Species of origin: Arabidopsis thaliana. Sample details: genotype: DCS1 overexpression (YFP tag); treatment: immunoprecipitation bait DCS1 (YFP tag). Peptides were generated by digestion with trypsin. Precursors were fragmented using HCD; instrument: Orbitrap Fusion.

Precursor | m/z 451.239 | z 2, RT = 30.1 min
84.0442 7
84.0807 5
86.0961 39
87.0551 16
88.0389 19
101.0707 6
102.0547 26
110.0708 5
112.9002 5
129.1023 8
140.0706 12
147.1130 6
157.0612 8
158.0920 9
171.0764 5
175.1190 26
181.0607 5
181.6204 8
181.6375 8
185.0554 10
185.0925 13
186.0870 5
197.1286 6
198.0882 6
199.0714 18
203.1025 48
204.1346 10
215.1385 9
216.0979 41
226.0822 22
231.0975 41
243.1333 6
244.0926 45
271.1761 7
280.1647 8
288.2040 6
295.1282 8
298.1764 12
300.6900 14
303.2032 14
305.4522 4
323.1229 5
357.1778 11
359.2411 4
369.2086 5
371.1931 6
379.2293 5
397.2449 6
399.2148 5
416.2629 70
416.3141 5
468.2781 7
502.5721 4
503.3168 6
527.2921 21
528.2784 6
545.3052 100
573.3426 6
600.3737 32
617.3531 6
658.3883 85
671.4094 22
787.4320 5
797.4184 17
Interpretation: NEIEGAIR
ID confidence: 99%
Mods: none
Elemental formula: C37H64N12O14
Explained intensity: 56%
Bond coverage: 7 of 7
Observed mass: 900.463 Da
Order taken from the database: none
Fragment annotation:
imm. E-H2O 84.0442
imm. L/I 86.0961
a1 87.0551
imm. E 102.0547
y1-NH3 158.0920
y1 175.1190
int. EI-CO 215.1385
a2 216.0979
b2-H2O 226.0822
int. EI 243.1333
b2 244.0926
y2-NH3 271.1761
y2 288.2040
b3 357.1778
y3 359.2411
int. IEGA 371.1931
y4 416.2629
y5-H2O 527.2921
y5-NH3 528.2784
y5 545.3052
y6 658.3883
y7 787.4320
Another precursor seems to contribute: TEAPSLVGK, 2+, precursor 451.25. Ions: y1 147.1130, y2 204.1346, b2 231.0975, y3 303.2032, y5 503.3168, y6 600.3737, y7 671.4094